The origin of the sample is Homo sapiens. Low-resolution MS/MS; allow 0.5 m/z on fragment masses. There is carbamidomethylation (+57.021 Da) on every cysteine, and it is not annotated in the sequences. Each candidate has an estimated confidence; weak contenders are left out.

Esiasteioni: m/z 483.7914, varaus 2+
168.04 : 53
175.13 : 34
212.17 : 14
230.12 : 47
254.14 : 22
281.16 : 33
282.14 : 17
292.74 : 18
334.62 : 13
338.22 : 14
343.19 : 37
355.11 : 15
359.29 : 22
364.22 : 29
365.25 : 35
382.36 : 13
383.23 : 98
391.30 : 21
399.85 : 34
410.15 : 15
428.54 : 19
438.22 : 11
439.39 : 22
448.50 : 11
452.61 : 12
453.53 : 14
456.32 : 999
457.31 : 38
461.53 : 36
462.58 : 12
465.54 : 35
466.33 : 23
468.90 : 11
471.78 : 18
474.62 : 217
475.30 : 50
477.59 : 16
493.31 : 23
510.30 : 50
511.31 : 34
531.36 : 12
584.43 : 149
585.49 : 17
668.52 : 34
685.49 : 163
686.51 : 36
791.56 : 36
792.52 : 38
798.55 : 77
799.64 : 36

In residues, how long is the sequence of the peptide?
Length: 9 residues.

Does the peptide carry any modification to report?
The answer is yes: ammonia loss on the N-terminus.

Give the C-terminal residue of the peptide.
Residue: arginine (R).

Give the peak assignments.
175.13 y1, 359.29 y3, 456.32 y4, 584.43 y5, 685.49 y6, 798.55 y7, 399.85 y7++, 383.23 b4, 511.31 b5, 792.52 b8, 439.39 y4-NH3, 668.52 y6-NH3, 365.25 b4-H2O, 493.31 b5-H2O, 254.14 a3, 474.62 precursor-H2O++, 457.31 y4 13C, 585.49 y5 13C, 686.51 y6 13C, 799.64 y7 13C

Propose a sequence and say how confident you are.
(-17.03)-QGITKPAIR
Confidence: high